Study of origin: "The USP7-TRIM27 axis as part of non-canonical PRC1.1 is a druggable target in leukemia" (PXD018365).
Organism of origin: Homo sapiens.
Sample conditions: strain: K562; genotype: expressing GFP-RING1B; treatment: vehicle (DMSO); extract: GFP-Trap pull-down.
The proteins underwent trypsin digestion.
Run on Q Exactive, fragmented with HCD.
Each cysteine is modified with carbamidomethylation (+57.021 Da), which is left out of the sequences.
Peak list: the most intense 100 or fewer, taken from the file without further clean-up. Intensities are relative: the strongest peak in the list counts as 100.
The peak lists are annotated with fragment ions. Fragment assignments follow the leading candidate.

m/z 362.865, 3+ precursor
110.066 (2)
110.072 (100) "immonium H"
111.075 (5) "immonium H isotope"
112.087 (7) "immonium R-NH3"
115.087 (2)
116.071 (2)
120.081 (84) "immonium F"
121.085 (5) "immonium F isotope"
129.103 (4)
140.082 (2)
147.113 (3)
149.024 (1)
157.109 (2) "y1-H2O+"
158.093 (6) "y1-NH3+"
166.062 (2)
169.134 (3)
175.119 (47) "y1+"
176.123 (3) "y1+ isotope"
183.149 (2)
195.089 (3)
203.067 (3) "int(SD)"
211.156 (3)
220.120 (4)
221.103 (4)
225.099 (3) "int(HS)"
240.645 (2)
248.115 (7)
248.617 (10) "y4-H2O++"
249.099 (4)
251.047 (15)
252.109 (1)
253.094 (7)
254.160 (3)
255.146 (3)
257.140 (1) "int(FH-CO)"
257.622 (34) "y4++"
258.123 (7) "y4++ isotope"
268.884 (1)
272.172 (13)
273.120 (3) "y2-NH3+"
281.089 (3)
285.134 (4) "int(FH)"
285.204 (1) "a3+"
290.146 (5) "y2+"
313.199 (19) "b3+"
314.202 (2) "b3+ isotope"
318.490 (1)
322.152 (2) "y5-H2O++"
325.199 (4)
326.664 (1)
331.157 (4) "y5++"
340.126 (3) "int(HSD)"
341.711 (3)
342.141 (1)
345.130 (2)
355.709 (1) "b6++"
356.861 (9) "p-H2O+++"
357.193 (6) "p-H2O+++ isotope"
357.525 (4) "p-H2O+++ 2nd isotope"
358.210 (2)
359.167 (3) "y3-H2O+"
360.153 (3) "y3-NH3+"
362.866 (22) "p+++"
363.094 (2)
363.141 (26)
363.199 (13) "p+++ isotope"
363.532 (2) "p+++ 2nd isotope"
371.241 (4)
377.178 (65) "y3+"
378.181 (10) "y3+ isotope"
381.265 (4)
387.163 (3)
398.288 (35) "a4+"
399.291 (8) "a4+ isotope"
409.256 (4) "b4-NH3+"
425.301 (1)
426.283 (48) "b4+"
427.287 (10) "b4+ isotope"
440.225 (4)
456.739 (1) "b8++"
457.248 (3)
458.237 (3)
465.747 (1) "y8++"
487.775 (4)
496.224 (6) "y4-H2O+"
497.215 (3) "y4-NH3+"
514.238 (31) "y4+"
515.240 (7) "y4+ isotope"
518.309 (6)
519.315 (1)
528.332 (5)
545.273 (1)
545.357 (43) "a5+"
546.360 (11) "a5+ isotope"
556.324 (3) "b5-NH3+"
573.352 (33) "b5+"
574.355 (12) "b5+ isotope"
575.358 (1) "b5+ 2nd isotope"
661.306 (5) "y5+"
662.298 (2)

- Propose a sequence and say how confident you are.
  1. RVGLFHSDR [99%]

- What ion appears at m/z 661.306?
  Identity of m/z 661.306: y5+ - the last 5 residues (FHSDR), charge 1+.

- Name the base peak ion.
  m/z 110.072 is labelled immonium H, which refers to the immonium ion of histidine.

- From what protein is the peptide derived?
  Polyhomeotic-like protein 2 (PHC2, Q8IXK0), residues 676 to 684.

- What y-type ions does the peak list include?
  y1, y2, y3, y4, y5 and y8.